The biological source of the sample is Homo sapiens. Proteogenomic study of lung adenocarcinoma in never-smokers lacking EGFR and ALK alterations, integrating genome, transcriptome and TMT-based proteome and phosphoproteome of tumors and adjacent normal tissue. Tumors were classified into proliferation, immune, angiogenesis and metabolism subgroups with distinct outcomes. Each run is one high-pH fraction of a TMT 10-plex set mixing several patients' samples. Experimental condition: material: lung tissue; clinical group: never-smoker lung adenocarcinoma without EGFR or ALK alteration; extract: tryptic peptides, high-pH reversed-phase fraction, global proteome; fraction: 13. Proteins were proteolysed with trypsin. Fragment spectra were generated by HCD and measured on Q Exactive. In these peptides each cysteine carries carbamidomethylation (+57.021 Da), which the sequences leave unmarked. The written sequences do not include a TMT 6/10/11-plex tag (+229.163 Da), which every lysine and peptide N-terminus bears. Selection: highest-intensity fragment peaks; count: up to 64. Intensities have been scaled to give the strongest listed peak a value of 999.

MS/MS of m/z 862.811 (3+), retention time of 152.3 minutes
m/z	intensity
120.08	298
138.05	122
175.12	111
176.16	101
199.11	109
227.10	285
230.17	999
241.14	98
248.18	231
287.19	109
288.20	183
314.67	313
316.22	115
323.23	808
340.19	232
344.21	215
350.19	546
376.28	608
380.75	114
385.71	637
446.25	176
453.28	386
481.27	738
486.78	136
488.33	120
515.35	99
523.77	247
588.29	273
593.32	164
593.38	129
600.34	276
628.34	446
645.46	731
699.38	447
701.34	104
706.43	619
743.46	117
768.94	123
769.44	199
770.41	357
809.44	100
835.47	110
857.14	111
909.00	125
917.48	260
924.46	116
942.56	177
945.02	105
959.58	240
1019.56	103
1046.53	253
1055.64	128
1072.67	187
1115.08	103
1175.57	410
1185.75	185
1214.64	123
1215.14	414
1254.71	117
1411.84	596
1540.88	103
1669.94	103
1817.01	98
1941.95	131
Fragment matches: 376.28 = y1+ +K, 645.46 = y3+ +IR, 323.23 = y3++, 380.75 = y4++ +D, 959.58 = y6+ +AQ, 1072.67 = y7+ +L, 1185.75 = y8+ +L, 593.38 = y8++, 1411.84 = y10+ +PE, 706.43 = y10++, 1540.88 = y11+ +E, 1669.94 = y12+ +E, 835.47 = y12++, 1817.01 = y13+ +F, 909.00 = y13++, 287.19 = b1+ +G, 344.21 = b2+ +G, 481.27 = b3+ +H, 241.14 = b3++, 628.34 = b4+ +F, 314.67 = b4++, 699.38 = b5+ +A, 350.19 = b5++, 770.41 = b6+ +A, 385.71 = b6++, 917.48 = b7+ +F, 1046.53 = b8+ +E, 523.77 = b8++, 1175.57 = b9+ +E, 588.29 = b9++, 701.34 = b11++ +PE, 1941.95 = b16+, 515.35 = y2-NH3+, 743.46 = y4-NH3+, 942.56 = y6-NH3+, 1055.64 = y7-NH3+, 316.22 = a2+, 453.28 = a3+, 600.34 = a4+, 857.14 = parent-NH3+++, 199.11 = internal EP-CO, 227.10 = internal EP, 340.19 = internal PEL, 120.08 = F immonium, 230.17 = whole tag
Match: GGHFAAFEEPELLAQDIRK 99%
Formula: C112[13C]8H186N28[15N]2O33
Theoretical neutral mass: 2585.4008 Da
Explained intensity: 83%
Backbone bonds with an ion: 15 of 18
From protein: Epoxide hydrolase 1 (EPHX1, P07099)
Residues whose order the peaks leave open: P10-E11, A14-Q15, I17-R18